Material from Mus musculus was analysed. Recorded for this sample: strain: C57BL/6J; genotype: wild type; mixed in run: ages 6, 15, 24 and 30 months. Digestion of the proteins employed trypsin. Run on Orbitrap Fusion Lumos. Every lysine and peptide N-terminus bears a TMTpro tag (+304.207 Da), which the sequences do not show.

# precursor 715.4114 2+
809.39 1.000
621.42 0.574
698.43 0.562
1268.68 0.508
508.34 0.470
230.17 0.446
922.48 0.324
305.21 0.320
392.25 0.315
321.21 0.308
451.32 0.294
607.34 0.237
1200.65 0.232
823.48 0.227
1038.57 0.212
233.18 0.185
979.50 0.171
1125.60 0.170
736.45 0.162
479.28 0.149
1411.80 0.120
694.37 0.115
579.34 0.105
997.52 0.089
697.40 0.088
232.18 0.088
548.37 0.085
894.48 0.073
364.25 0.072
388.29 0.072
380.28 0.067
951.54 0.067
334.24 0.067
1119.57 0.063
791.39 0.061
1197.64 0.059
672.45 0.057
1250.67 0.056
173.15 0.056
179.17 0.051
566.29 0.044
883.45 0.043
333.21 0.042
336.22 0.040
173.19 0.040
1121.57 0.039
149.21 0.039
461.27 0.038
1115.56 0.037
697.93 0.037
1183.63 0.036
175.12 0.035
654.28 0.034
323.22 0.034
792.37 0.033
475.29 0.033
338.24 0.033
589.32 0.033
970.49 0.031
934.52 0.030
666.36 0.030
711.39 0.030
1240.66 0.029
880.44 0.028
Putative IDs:
1. SSQSDLGK | 99%
Mods: only the fixed ones | Error: +0.9 ppm | Matched intensity: 55% | Protein: Glycine N-acyltransferase-like protein Keg1 (Keg1, Q9DCY0) | Cleavage: one end was not made by the enzyme | Residues the ladder does not order: none
Fragment ions: {"y1+": 451.32, "y2+": 508.34, "y3+": 621.42, "y4+": 736.45, "y5+": 823.48, "y6+": 951.54, "y7+": 1038.57, "b1+": 392.25, "b2+": 479.28, "b3+": 607.34, "b4+": 694.37, "b5+": 809.39, "b6+": 922.48, "b7+": 979.50, "y6-NH3+": 934.52, "b2-H2O+": 461.27, "b3-H2O+": 589.32, "b5-H2O+": 791.39, "b5-NH3+": 792.37, "a1+": 364.25, "a3+": 579.34, "a6+": 894.48, "intact tag": 305.21}